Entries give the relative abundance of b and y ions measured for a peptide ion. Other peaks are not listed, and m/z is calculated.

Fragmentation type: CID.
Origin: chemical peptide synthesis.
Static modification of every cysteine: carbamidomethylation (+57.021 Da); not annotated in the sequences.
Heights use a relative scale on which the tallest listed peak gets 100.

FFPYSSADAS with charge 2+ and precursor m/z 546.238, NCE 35
177.087[1] "y2"
292.114[1] "y3"
295.144[8] "b2"
363.151[5] "y4"
392.197[2] "b3"
450.183[1] "y5"
537.215[100] "y6"
555.260[2] "b4"
642.292[1] "b5"
700.278[1] "y7"
729.324[6] "b6"
797.331[16] "y8"
800.361[2] "b7"
915.388[3] "b8"
944.400[1] "y9"
986.425[6] "b9"

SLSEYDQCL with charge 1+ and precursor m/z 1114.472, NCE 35
417.198[3] "b4"
420.191[14] "y3"
535.218[20] "y4"
580.261[5] "b5"
695.288[17] "b6"
698.281[32] "y5"
823.347[45] "b7"
827.324[13] "y6"
914.356[54] "y7"
983.378[100] "b8"
1027.440[1] "y8"

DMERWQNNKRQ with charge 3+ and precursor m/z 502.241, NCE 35
147.076[3] "y1"
152.092[1] "y2 2+"
216.140[1] "y3 2+"
247.075[13] "b2"
266.613[1] "b4 2+"
273.161[6] "y4 2+"
303.178[12] "y2"
330.183[7] "y5 2+"
359.652[3] "b5 2+"
376.117[4] "b3"
394.212[3] "y6 2+"
423.682[5] "b6 2+"
431.272[18] "y3"
480.703[4] "b7 2+"
487.252[89] "y7 2+"
532.218[12] "b4"
537.725[2] "b8 2+"
545.315[19] "y4"
565.302[32] "y8 2+"
601.772[4] "b9 2+"
629.824[100] "y9 2+"
659.358[34] "y5"
679.823[39] "b10 2+"
695.344[8] "y10 2+"
718.298[11] "b5"
787.417[3] "y6"
846.356[9] "b6"
960.399[5] "b7"
973.496[1] "y7"
1074.442[1] "b8"
1129.597[1] "y8"
1202.537[1] "b9"

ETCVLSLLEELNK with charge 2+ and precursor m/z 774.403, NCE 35
231.098[1] "b2"
261.156[11] "y2"
373.208[23] "y6 2+"
374.240[10] "y3"
391.128[9] "b3"
473.266[11] "y8 2+"
490.197[19] "b4"
503.282[31] "y4"
579.342[5] "y10 2+"
603.281[28] "b5"
632.325[41] "y5"
659.358[20] "y11 2+"
690.313[19] "b6"
709.882[53] "y12 2+"
745.409[100] "y6"
803.397[5] "b7"
858.493[21] "y7"
916.481[9] "b8"
945.525[75] "y8"
1045.523[11] "b9"
1058.609[88] "y9"
1157.678[11] "y10"
1174.566[9] "b10"
1287.650[20] "b11"
1317.708[4] "y11"
1401.693[11] "b12"
1418.756[7] "y12"

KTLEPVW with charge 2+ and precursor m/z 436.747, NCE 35
205.097[42] "y1"
230.150[1] "b2"
285.168[1] "b5 2+"
304.166[1] "y2"
334.703[1] "b6 2+"
343.234[2] "b3"
401.218[26] "y3"
472.277[27] "b4"
530.261[3] "y4"
569.329[1] "b5"
643.345[1] "y5"
668.398[100] "b6"
744.393[1] "y6"

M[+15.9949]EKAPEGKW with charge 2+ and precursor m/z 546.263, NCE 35
205.097[15] "y1"
260.132[2] "y4 2+"
277.085[10] "b2"
287.139[1] "b5 2+"
308.658[2] "y5 2+"
333.192[6] "y2"
344.177[8] "y6 2+"
380.171[2] "b7 2+"
390.214[46] "y3"
405.180[12] "b3"
408.224[8] "y7 2+"
444.218[100] "b8 2+"
472.745[5] "y8 2+"
476.217[37] "b4"
519.256[11] "y4"
573.270[5] "b5"
616.309[36] "y5"
687.346[28] "y6"
702.313[69] "b6"
759.334[29] "b7"
815.441[16] "y7"
887.429[42] "b8"
944.484[2] "y8"